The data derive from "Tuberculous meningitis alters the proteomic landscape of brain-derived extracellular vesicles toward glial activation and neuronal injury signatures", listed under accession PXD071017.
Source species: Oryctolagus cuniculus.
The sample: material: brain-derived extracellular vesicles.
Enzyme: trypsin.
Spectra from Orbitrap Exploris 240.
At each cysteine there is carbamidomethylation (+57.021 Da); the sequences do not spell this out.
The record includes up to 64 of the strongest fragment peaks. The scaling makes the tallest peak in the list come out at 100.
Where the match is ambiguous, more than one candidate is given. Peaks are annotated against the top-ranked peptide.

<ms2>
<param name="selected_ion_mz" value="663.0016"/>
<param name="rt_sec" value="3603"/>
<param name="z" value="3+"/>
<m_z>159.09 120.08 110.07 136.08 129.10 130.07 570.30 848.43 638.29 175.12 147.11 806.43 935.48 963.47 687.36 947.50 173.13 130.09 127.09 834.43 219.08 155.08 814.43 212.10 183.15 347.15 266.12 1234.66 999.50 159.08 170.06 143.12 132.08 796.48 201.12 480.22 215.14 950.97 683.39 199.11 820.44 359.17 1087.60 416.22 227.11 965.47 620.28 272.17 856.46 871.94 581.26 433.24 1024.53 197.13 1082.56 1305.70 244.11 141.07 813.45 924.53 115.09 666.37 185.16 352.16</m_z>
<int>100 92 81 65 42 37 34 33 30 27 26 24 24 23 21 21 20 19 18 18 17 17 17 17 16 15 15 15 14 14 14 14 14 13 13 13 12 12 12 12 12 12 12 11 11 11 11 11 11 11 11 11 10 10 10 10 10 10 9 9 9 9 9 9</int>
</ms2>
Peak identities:
  147.11 y1
  666.37 y5
  813.45 y6
  1024.53 y8
  687.36 b7
  834.43 b8
  963.47 b9
  129.10 y1-H2O
  130.09 y1-NH3
  201.12 b3-H2O++
  806.43 a8
  935.48 a9
  212.10 internal-PGG
  359.17 internal-PNF
  120.08 imm F
  136.08 imm Y
Putative IDs:
#1 YVRPGGGFEPNFMLFQK (90%)
Theoretical neutral mass: 1985.9822 Da
Mass error: +0.4 ppm
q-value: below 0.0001